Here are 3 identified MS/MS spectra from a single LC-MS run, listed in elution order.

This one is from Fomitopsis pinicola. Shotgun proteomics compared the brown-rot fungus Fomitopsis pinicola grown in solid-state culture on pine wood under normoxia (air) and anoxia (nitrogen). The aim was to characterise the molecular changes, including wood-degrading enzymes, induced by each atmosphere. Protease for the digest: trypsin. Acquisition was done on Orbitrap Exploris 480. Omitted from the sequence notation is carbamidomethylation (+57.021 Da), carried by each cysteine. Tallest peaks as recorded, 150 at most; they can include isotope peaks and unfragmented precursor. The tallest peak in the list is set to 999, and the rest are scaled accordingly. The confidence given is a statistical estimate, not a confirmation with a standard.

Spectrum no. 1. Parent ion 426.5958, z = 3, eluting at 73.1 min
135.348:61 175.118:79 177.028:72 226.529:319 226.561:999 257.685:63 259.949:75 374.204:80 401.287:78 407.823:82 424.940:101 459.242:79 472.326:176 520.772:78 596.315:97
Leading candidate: TPHFIPLALLR
Confidence: fairly confident
Competing matches: none found
Fragment assignments: y1 175.118; y3 401.287; y4 472.326; b5 596.315

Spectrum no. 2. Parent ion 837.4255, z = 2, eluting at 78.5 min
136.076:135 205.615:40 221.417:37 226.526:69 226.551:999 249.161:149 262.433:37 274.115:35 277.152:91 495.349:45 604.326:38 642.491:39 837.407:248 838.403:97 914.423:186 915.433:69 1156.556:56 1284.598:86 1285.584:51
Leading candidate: YLLGALEPSAYDAYK
Confidence: fairly confident
Competing matches: none found
Fragment assignments: imm Y 136.076; a2 249.161; b2 277.152; y8 914.423; y8 isotope 915.433; y10 1156.556; y12 1284.598

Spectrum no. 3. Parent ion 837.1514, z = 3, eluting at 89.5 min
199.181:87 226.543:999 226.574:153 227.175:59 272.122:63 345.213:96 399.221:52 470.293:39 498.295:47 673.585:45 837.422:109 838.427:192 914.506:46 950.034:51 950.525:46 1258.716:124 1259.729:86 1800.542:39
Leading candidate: LLGDVIISQGGVVPHINPELLPTK
Confidence: fairly confident
Competing matches: none found
Fragment assignments: a2 199.181; b2 227.175; internal GDV 272.122; y3 345.213; b4 399.221; a5 470.293; b5 498.295; y18++ 950.034; y11 1258.716; y11 isotope 1259.729